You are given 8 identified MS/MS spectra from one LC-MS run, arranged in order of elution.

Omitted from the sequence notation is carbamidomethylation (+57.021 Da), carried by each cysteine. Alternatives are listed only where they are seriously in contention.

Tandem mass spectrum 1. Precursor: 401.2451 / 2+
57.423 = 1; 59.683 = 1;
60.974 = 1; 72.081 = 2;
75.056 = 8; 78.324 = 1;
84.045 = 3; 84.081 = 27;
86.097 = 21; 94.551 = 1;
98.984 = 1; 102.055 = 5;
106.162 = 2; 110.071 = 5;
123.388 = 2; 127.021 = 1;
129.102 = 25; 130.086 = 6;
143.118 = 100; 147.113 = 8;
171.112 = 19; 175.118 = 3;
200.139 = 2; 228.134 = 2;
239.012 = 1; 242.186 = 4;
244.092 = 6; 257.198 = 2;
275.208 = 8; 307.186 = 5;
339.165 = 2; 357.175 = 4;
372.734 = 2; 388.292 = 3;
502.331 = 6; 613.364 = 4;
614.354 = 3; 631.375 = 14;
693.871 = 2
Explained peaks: 143.12: a2; 84.08: imm(K-NH3); 129.10: y1-H2O; 86.10: imm(L/I); 171.11: b2; 631.38: y5; 147.11: y1; 275.21: y2; 130.09: y1-NH3; 244.09: int. EN; 502.33: y4; 307.19: y5-H2O++; 102.06: imm(E); 242.19: int. LK; 613.36: y5-H2O; 357.18: int. IEN; 388.29: y3; 614.35: y5-NH3; 84.05: imm(E-H2O); 257.20: y2-H2O; 228.13: int. NL; 372.73: y6++; 200.14: int. NL-CO; 339.17: int. IEN-H2O
Ranking:
- GIENLKK - near certain
Intensity explained: 89% | Organism: Bacillus atrophaeus

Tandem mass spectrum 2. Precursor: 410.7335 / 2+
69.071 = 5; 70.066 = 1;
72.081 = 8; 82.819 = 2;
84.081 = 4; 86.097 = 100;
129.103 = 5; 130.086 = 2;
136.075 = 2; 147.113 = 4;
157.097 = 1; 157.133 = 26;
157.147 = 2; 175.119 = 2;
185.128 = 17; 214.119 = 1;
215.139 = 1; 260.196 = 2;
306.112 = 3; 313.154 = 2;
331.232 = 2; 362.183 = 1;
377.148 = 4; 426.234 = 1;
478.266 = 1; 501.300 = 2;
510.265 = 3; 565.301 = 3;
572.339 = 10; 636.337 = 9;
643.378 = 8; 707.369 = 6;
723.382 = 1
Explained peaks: 86.10: imm(L/I); 157.13: a2; 185.13: b2; 572.34: y6-CH4SO; 636.34: y6; 643.38: y7-CH4SO; 707.37: y7; 129.10: y1-H2O; 84.08: imm(K-NH3); 377.15: int. AASM(+15.99); 147.11: y1; 565.30: y5; 306.11: int. ASM(+15.99); 501.30: y5-CH4SO; 130.09: y1-NH3; 260.20: y2; 331.23: y3; 426.23: b5-CH4SO; 478.27: y4
Ranking:
- IAASM(+15.99)ALK - near certain
Intensity explained: 86% | Organism: Bacillus atrophaeus

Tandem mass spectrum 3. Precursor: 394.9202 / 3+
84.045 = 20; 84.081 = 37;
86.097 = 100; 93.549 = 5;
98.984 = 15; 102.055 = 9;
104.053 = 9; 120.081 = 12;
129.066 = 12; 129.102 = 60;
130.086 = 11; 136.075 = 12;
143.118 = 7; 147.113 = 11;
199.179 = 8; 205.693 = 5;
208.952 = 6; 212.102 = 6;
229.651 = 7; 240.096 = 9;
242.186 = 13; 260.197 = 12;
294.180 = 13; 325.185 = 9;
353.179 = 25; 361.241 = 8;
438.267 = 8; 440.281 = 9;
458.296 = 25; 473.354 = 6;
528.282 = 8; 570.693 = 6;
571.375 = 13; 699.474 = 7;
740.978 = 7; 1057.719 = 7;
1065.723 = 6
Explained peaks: 86.10: imm(L/I); 129.10: y1-H2O; 84.08: imm(K-NH3); 353.18: b3-H2O; 458.30: y4; 84.05: imm(E-H2O); 242.19: y2-H2O; 571.38: y5; 260.20: y2; 147.11: y1; 130.09: y1-NH3; 440.28: y4-H2O; 240.10: b2-H2O; 102.06: a1; 361.24: y3; 699.47: y6; 229.65: y4++
Ranking:
- EQLLKLPTIK - near certain
Intensity explained: 69% | Organism: Bacillus atrophaeus

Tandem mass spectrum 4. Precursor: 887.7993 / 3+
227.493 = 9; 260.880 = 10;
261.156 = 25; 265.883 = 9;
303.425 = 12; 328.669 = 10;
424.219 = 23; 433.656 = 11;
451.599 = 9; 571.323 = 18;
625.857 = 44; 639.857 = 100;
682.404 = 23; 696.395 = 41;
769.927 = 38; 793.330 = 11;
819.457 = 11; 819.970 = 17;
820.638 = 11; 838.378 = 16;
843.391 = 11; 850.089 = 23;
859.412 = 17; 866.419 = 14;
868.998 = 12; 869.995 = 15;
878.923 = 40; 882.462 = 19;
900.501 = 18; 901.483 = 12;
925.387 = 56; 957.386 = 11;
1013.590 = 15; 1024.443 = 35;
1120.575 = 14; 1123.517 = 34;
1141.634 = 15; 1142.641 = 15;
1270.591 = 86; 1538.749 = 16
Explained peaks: 639.86: b11++; 1270.59: y12; 925.39: y9; 696.40: b12++; 769.93: b13++; 1024.44: y10; 1123.52: y11; 261.16: y3; 424.22: y4; 571.32: b10++; 900.50: b8; 1142.64: b10 isotope; 1013.59: b9; 1141.63: b10; 869.00: b15++; 819.46: b14++; 793.33: y7-H2O
Ranking:
- IPADRLPHLQHIFVVGGEEEYGGK - very likely
Intensity explained: 60% | Organism: Bacillus atrophaeus

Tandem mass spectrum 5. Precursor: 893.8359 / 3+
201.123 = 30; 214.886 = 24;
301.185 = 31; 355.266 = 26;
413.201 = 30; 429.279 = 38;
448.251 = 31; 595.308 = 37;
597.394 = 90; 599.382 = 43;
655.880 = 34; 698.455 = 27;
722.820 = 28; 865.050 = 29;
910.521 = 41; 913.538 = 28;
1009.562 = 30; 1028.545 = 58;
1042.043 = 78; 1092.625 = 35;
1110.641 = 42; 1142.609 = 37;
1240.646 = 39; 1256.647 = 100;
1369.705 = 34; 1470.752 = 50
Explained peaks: 1256.65: y12; 597.39: b5; 1042.04: y20++; 599.38: y6; 1110.64: b10; 910.52: b8; 429.28: y4; 1142.61: y11; 1092.63: b10-H2O; 655.88: b12++; 301.19: y3; 413.20: int. PSEV; 201.12: int. VT; 913.54: y9; 698.46: y7; 355.27: b3
Ranking:
- KLLEIPSEVTVTLNNDNTVAVKGPK - near certain
Intensity explained: 66% | Organism: Bacillus atrophaeus

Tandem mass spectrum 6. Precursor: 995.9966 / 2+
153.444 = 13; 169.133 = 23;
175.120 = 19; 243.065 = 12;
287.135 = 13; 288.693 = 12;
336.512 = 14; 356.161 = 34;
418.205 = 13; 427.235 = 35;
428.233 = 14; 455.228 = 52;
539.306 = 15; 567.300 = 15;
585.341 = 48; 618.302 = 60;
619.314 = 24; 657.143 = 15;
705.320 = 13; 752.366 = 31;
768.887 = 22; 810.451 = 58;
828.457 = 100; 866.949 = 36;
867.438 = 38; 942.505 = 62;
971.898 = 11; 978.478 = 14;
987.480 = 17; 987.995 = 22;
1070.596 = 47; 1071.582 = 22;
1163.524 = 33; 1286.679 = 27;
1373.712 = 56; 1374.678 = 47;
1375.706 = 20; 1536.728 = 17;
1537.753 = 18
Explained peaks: 828.46: y7; 942.51: y8; 618.30: b5; 810.45: y7-H2O; 1373.71: y12; 455.23: b4; 1070.60: y9; 866.95: y15++; 427.24: a4; 356.16: b3; 1163.52: b10; 1286.68: y11; 768.89: y13++; 175.12: y1; 987.48: parent-NH3++; 418.21: y3; 287.14: y2-NH3; 705.32: b6
Ranking:
- (-17.03)-QFPVYSSEKNPISINER - near certain
Intensity explained: 61% | Organism: Bacillus atrophaeus

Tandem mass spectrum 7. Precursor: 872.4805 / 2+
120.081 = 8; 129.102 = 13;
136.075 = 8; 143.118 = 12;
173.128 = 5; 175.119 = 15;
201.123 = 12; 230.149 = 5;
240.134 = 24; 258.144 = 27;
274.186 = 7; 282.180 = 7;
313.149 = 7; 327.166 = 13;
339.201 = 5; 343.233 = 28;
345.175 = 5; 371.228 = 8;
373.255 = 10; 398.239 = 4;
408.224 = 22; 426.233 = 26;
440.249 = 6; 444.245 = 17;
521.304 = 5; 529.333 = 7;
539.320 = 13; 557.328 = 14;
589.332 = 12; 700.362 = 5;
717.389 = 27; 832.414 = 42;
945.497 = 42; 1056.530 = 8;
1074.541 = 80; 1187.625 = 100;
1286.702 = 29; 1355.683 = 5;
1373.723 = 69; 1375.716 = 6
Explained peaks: 1187.63: y10; 1074.54: y9; 1373.72: y12; 945.50: y8; 832.41: y7; 1286.70: y11; 343.23: a4; 258.14: b3; 717.39: y6; 240.13: b3-H2O; 175.12: y1; 557.33: b6; 539.32: b6-H2O; 201.12: b2; 589.33: y5; 373.26: y3; 371.23: b4; 1056.53: y9-H2O; 529.33: a6; 274.19: y2; 440.25: b5-H2O; 230.15: a3; 173.13: a2; 700.36: y6-NH3; 345.18: int. SGIS
Ranking:
- ISGISVIELDQTDVVR - near certain
Intensity explained: 79% | Organism: Bacillus atrophaeus

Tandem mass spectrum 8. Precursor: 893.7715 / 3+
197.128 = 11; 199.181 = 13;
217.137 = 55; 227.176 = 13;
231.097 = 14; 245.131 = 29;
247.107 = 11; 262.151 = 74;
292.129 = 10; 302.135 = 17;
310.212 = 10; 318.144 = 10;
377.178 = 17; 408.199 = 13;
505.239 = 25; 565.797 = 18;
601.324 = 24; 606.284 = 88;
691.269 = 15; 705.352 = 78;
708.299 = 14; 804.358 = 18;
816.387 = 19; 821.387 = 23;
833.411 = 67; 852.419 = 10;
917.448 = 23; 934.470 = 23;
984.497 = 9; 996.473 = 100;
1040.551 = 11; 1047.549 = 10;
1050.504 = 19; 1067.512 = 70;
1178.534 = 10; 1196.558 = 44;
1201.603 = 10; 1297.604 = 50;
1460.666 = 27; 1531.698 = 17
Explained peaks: 996.47: y8; 606.28: y5; 705.35: y6; 262.15: y2; 1067.51: y9; 833.41: y7; 217.14: a2; 1297.60: y11; 1196.56: y10; 245.13: b2; 1460.67: y12; 505.24: y4; 934.47: b8; 917.45: b8-NH3; 821.39: b7; 816.39: y7-NH3; 804.36: b7-NH3; 302.14: int. TEA; 377.18: y3; 1531.70: y13; 691.27: b6-NH3; 231.10: int. TE; 708.30: b6; 199.18: int. LL-CO; 227.18: int. LL; 408.20: b3; 292.13: int. YQ; 1178.53: y10-H2O; 1047.55: b9
Ranking:
- MLYDNALLLTAYTEAYQVTQDSR - near certain
Intensity explained: 87% | Organism: Bacillus atrophaeus

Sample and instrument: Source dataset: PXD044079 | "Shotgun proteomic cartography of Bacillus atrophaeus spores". Sample origin: Bacillus atrophaeus ATCC 9372. Sample details: strain: ATCC 9372; material: spores; extract: SDS-PAGE single band, trypsin digest. The peptides come from proteins digested with trypsin. The experiment used Q Exactive HF as its mass spectrometer.